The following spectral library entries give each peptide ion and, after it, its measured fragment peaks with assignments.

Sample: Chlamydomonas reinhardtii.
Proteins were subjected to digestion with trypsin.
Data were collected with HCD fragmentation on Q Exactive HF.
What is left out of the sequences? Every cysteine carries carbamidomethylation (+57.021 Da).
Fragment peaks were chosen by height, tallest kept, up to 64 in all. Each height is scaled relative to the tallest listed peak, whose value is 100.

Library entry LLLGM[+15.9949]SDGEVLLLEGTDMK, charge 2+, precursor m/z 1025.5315
147.113	22	y(1)
157.134	16	?
165.055	10	?
171.113	13	?
175.119	20	?
181.060	13	?
182.081	12	?
183.113	10	?
183.149	13	?
185.129	34	?
187.071	24	?
199.071	26	?
199.180	72	a(2)
201.087	15	?
201.123	31	?
205.064	14	?
211.144	13	?
213.087	9	?
217.082	22	?
227.066	36	?
227.176	60	b(2)
229.118	11	?
235.108	11	?
240.134	25	?
243.135	10	?
244.166	9	?
245.077	100	?
247.108	11	?
256.093	11	?
256.165	16	?
268.166	11	?
278.153	44	y(2)
284.163	9	?
284.198	12	internal LLG
286.139	15	internal GEV
293.114	18	?
300.155	17	internal LEG
302.135	12	?
303.177	12	?
312.155	19	?
316.113	13	?
318.149	15	internal LGM[+15.9949]
330.166	10	?
339.238	9	?
340.151	30	?
343.208	16	?
355.162	12	?
358.161	28	?
358.210	17	?
383.193	11	?
385.134	11	?
393.181	13	y(3)
411.187	19	?
551.248	35	y(5)
680.292	25	y(6)
740.397	12	?
793.379	27	y(7)
906.459	23	y(8)
951.541	20	?
1019.544	19	y(9)
1050.606	10	?
1213.671	17	?
1369.768	15	?
1579.888	55	?
Reliability: firm

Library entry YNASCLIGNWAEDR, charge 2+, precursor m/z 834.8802
115.087	7	?
120.081	21	?
127.087	7	?
129.102	29	?
130.086	11	?
136.076	100	immonium Y
141.066	9	?
147.113	7	?
155.081	15	?
157.134	9	?
158.092	13	y(1)-NH3
159.092	17	immonium W
167.093	8	?
169.062	8	?
169.097	6	?
169.134	10	?
171.112	6	internal IG
175.119	79	y(1)
181.097	8	?
185.131	9	?
186.088	16	internal NA
201.124	12	?
205.098	8	?
212.104	8	?
226.119	7	?
227.102	7	?
229.118	20	?
233.092	13	?
244.093	7	?
248.072	9	internal SC
255.665	6	?
261.087	13	b(2)-NH3
270.145	9	?
272.173	30	?
273.120	8	y(2)-NH3
274.119	6	?
278.113	42	b(2)
290.144	16	y(2)
490.232	14	y(4)
490.627	8	?
516.291	20	?
785.392	16	?
847.371	31	y(7)
960.462	15	y(8)
1001.232	8	?
1073.538	14	y(9)
1142.566	11	?
1159.784	8	?
1233.572	11	y(10)
1320.625	10	y(11)
1552.308	8	?
1604.421	9	?
Reliability: firm